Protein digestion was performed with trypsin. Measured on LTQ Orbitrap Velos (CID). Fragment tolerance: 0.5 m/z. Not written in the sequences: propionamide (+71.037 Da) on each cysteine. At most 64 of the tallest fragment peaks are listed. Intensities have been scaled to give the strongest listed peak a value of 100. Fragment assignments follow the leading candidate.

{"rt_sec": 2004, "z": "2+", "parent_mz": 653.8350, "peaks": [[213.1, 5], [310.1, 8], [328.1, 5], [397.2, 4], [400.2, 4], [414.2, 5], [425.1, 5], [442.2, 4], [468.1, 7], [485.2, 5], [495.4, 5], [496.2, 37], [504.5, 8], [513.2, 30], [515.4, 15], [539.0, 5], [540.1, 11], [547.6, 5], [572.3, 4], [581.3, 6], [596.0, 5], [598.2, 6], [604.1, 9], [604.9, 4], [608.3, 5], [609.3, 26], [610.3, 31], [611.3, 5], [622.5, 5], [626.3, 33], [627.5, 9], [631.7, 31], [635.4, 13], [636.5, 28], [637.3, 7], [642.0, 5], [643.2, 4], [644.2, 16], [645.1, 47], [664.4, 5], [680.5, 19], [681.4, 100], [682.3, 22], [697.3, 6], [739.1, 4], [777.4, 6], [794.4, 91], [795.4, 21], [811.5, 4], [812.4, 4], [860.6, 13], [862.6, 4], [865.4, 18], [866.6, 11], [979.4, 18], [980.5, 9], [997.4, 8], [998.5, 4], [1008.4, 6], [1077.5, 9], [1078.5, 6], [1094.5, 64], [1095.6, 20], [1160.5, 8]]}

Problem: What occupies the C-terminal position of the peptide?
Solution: Lysine, written K.

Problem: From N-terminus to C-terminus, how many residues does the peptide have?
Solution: The peptide has 12 residues.

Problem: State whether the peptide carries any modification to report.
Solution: No modification to report.

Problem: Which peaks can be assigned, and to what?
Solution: 213.1 b2; 310.1 y2 or b3-H2O; 328.1 b3; 414.2 a4; 442.2 b4; 485.2 a5; 496.2 y4; 513.2 b5; 608.3 b6-H2O; 609.3 b6-NH3; 610.3 y5; 611.3 y5 iso1; 626.3 b6; 645.1 parent-H2O++; 681.4 y6; 682.3 y6 iso1; 697.3 b7; 777.4 y7-NH3; 794.4 y7; 795.4 y7 iso1; 811.5 b8; 865.4 y8; 866.6 y8 iso1; 979.4 y9; 997.4 b10; 998.5 b10 iso1; 1077.5 y10-NH3; 1078.5 y10-NH3 iso1; 1094.5 y10; 1095.6 y10 iso1; 1160.5 b11

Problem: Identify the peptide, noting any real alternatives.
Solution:
* VLDNAIANGEYK (prob. 0.99)